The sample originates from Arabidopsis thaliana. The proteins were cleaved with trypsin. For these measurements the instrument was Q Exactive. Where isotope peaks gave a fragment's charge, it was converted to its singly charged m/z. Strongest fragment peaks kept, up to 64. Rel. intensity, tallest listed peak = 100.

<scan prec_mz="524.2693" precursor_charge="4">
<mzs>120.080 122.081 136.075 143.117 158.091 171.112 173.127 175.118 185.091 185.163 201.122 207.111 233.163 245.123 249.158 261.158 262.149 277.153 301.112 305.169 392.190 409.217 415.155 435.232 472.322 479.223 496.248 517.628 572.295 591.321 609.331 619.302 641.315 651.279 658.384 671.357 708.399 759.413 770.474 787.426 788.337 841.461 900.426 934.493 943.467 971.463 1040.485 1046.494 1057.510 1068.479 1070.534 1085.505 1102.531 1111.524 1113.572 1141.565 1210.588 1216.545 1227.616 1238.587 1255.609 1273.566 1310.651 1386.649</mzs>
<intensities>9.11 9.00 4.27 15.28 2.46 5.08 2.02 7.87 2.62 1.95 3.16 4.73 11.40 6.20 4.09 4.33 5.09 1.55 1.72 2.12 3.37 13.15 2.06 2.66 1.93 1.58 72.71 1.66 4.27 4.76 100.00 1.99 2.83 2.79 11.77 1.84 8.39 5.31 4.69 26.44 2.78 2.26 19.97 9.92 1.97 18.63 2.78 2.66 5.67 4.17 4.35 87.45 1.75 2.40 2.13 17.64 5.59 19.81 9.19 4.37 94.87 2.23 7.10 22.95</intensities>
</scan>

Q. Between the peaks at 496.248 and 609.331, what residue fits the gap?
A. The distance between the peaks is 113.083, which fits the residue mass of leucine or isoleucine (L/I), 113.084.

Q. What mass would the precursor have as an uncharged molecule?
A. Mass (neutral) 2093.048 Da, computed as (m/z − 1.00728) × 4.

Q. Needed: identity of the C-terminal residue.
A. Arginine, symbol R.

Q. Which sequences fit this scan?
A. GLPSIHHVNDANMVISFSR (prob. 99%)

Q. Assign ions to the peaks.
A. y1 at 175.118; y2 at 262.149; y3 at 409.217; y4 at 496.248; y5 at 609.331; y5 2+ at 305.169; y6 at 708.399; b2 at 171.112; b8 at 841.461; b10 at 1070.534; b11 at 1141.565; b12 at 1255.609; b13 at 1386.649; y1-NH3 at 158.091; y2-NH3 at 245.123; y3-NH3 at 392.190; y4-NH3 at 479.223; y5-H2O at 591.321; b12-NH3 at 1238.587; b12-H2O 2+ at 619.302; a2 at 143.117; a11 at 1113.572; a12 at 1227.616; int SI-CO at 173.127; int PS at 185.091; int SI at 201.122; int NDA at 301.112; int NDAN at 415.155; int PSIH at 435.232; int PSIHHV at 671.357; imm(F) at 120.080

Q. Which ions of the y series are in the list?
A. y1, y2, y3, y4, y5 and y6.

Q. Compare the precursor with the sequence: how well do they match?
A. +0.2 ppm, based on a calculated m/z of 524.2692.

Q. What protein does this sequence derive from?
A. 1,4-alpha-glucan-branching enzyme 3, chloroplastic/amyloplastic (SBE3, D2WL32), residues 795 to 813; the same sequence is also encoded elsewhere (other genes: 3).